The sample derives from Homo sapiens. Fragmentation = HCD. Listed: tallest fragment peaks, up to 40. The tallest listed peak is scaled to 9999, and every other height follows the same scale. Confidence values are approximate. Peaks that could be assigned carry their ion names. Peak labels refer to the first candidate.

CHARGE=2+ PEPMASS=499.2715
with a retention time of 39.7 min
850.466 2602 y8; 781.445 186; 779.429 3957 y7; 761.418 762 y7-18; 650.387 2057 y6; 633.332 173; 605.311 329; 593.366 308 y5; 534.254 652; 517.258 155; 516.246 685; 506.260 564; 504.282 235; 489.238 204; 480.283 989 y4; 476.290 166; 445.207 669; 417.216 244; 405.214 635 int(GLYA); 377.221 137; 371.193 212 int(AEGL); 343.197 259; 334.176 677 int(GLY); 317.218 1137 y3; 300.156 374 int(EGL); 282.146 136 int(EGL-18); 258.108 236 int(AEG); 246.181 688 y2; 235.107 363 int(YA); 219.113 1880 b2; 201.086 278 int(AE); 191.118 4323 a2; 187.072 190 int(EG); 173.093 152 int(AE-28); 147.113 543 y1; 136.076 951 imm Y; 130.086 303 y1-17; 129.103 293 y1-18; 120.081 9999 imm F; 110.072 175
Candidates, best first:
1. FAEGLYAVK, 99%
Mods: none; Molecular formula: C48H72N10O13; Calculated monoisotopic mass: 996.5280 Da; Precursor mass error: +0.4 ppm; Explained intensity: 88%; Cleavages seen: 8 of 8; Neutral mass: 996.528 Da; Residues whose order the peaks leave open: none